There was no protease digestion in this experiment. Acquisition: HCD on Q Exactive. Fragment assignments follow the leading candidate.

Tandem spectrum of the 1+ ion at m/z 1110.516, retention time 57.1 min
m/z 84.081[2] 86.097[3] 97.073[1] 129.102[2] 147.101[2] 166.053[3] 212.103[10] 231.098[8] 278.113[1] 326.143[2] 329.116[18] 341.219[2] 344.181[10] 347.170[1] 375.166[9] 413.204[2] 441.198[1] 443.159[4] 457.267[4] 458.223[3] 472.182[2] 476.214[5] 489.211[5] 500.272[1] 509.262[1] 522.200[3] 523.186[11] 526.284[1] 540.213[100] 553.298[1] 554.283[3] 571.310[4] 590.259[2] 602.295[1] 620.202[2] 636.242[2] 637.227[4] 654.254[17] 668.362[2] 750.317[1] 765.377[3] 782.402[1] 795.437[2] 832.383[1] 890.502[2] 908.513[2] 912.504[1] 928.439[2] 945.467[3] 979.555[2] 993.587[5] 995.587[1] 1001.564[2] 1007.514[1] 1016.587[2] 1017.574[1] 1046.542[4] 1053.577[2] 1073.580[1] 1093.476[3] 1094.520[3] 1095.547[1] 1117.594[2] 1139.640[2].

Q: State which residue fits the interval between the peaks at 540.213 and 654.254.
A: The peaks are 114.041 apart, matching asparagine (N) with residue mass 114.043.

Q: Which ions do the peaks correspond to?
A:
- immonium L/I, 86.097
- y1, 166.053
- int. NP, 212.103
- b2, 231.098
- int. NY, 278.113
- int. NPN, 326.143
- y2, 329.116
- int. IIN, 341.219
- b3, 344.181
- int. PNY, 375.166
- y3, 443.159
- b4, 457.267
- y4-CH4SO, 476.214
- int. NPNY, 489.211
- y4-H2O, 522.200
- y4-NH3, 523.186
- y4, 540.213
- b5-H2O, 553.298
- b5-NH3, 554.283
- b5, 571.310
- y5-CH4SO, 590.259
- y5-NH3, 637.227
- y5, 654.254
- b6, 668.362
- y6-NH3, 750.317
- b7-NH3, 765.377
- b7, 782.402
- b8-NH3, 928.439
- b8, 945.467

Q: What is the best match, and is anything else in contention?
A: {"TEIINPNYM[+15.9949]": "very strong"}

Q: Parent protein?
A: Phosphatidylinositol 3,4,5-trisphosphate 5-phosphatase 1 (INPP5D, Q92835), residues 908 to 916.

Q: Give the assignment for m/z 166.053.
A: Peak at m/z 166.053, assigned y1: the last residue (M), charge 1+.

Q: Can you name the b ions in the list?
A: b2, b3, b4, b5, b6, b7 and b8.

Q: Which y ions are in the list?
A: y1, y2, y3, y4 and y5.